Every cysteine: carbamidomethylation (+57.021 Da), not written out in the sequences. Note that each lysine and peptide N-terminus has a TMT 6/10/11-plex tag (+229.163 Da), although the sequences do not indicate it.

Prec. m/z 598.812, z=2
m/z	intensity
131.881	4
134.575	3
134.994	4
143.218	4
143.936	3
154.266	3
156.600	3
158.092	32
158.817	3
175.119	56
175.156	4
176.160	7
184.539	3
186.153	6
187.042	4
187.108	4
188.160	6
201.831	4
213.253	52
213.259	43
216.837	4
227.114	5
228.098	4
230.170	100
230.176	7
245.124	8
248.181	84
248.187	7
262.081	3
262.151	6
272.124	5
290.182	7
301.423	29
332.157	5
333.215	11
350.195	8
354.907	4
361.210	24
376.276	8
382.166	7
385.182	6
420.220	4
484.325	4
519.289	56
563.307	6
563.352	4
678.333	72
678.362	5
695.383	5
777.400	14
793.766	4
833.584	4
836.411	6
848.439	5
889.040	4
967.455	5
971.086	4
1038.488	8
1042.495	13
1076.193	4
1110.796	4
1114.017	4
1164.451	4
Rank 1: MTTDVASSR (confidence 99%)
Molecular formula: C45[13C]4H86N13[15N]O18S; Matched intensity: 49%; Bond coverage: 7 of 8; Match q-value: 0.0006; Protein's organism: Mus musculus; Residues the ladder does not order: none
Peak annotations:
mz,ion
230.170,whole tag
678.333,b4
175.119,y1
519.289,y5
158.092,y1-NH3
361.210,b1
777.400,b5
333.215,a1
245.124,y2-NH3
563.307,b3
262.151,y2
836.411,y8
332.157,y3-NH3
848.439,b6
420.220,y4

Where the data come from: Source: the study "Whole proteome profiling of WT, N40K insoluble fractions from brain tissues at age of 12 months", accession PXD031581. The analysed material came from Mus musculus. Conditions of this sample: run type: fraction series; material: hippocampus; time: 12 months of age; extract: RIPA-insoluble fraction (8 M urea, 2% SDS); tmt mix: wild type and N40K transgenic; fraction: 35. Enzyme: trypsin. Spectra were acquired by HCD fragmentation; the instrument was Q Exactive HF.